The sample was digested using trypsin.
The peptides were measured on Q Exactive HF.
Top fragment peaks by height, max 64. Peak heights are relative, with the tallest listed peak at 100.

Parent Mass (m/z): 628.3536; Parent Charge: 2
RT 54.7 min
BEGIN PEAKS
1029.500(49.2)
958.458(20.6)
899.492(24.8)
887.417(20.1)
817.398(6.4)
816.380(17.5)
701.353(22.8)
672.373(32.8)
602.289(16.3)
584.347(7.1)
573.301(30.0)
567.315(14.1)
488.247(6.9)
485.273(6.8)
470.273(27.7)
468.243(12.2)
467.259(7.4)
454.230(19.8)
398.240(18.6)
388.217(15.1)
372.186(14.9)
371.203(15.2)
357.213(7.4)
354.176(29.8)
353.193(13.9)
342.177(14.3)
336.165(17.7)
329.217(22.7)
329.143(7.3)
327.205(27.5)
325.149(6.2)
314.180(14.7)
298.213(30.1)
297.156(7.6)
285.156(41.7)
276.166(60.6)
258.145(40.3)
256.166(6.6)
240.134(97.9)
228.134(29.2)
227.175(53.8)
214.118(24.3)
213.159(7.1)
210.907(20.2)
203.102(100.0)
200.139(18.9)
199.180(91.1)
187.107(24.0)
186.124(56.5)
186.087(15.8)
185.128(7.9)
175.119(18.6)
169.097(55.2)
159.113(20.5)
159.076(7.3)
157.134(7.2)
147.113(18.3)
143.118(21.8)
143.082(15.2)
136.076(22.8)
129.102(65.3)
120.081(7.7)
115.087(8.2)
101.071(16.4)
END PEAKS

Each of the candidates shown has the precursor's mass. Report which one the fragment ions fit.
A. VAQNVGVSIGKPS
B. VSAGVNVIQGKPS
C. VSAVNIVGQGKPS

C. Series b and y, matched ions: 2 for A, 4 for B and 9 for C.

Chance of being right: 0.99
Interpreted peaks: imm. Q (101.071) | a2 (159.113) | b2-H2O (169.097) | b2 (187.107) | y2 (203.102) | b3-H2O (240.134) | b3 (258.145) | int(AVN) (285.156) | int(QGK) (314.180) | int(VNI) (327.205) | a4 (329.217) | int(VGQG) (342.177) | b4 (357.213) | int(GQGK) (371.203) | int(SAVN) (372.186) | y4 (388.217) | int(AVNI) (398.240) | b5-NH3 (454.230) | b6-NH3 (567.315) | y6 (573.301) | b6 (584.347) | y7 (672.373) | y9 (899.492)